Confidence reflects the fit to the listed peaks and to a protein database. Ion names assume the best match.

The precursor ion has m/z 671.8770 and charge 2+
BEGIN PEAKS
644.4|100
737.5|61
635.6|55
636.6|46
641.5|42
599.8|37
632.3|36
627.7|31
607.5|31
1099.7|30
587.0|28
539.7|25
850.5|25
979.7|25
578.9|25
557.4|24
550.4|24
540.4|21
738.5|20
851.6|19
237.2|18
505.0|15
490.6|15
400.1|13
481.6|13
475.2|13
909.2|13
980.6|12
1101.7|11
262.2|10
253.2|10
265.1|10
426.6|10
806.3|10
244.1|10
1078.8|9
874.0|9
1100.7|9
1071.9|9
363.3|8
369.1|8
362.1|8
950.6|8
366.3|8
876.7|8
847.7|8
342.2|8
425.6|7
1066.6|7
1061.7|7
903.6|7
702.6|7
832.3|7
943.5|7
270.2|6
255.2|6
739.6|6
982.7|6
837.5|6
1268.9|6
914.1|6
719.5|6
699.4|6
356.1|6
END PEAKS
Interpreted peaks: 237.2 = a2, 244.1 = y2, 265.1 = b2, 400.1 = y3, 475.2 = b4-H2O, 490.6 = y8++, 550.4 = b9++, 719.5 = y6-H2O, 737.5 = y6, 738.5 = y6 13C, 850.5 = y7, 943.5 = b8, 979.7 = y8, 980.6 = y8 13C, 1061.7 = y9-NH3, 1078.8 = y9, 1099.7 = b9, 1100.7 = b9 13C
Ranking:
1) TYVEISHLRPK (98%)
Modified residues: none | Molecular formula: C61H99N17O17 | Calculated monoisotopic mass: 1341.7405 Da | Mass error: -0.8 ppm | Explained intensity: 29% | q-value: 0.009 | Precursor neutral mass: 1341.739 Da | Order not fixed by the main ion series: T1-Y2, S6-L8, P10-K11

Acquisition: Source organism: Populus tremula x Populus alba. The digestion used trypsin. Acquisition was done on LTQ Orbitrap Velos. Fragment tolerance: 0.5 m/z.